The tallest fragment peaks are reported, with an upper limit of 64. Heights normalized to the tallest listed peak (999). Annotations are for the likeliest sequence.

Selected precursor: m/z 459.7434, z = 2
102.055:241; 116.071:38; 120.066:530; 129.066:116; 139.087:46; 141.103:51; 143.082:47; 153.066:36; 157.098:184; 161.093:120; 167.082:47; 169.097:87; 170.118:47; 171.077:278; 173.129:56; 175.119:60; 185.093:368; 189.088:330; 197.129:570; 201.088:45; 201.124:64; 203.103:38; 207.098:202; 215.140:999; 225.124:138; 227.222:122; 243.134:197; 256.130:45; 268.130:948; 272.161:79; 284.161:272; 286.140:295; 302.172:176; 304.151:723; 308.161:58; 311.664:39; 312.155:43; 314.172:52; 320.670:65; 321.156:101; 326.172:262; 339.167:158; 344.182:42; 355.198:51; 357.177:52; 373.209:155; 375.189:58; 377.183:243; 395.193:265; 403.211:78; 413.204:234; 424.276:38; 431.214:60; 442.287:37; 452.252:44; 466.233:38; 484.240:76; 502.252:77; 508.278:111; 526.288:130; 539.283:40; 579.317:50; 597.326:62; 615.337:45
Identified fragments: y1 (120.07), y2 (207.10), y3 (304.15), y4 (375.19), b2 (243.13), b3 (344.18), b4 (431.21), b6 (615.34), y2-H2O (189.09), y3-H2O (286.14), y4-H2O (357.18), b2-H2O (225.12), b3-H2O (326.17), b4-H2O (413.20), b5-H2O (526.29), b6-H2O (597.33), a1 (102.06), a2 (215.14), internal-AP-CO (141.10), internal-PS-CO (157.10), internal-PS-H2O (167.08), internal-AP (169.10), internal-SL-CO (173.13), internal-PS (185.09), internal-SL (201.12), internal-APS (256.13), internal-SLA (272.16), internal-ITS-H2O (284.16), internal-ITS (302.17), internal-TSLA (373.21)
Candidates, best first: {"EITSLAPST": "very strong"}
Modified residues: none
Formula: C39H67N9O16
Theoretical neutral mass: 917.4706 Da
Precursor error: +1.8 ppm
Matched intensity: 60%
Backbone bonds with an ion: 7 of 8
Precursor neutral mass: 917.472 Da
Residues the ladder does not order: E1-I2

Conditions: The analysed material came from Danio rerio. The peptides result from digestion with trypsin. Fragmentation type: HCD.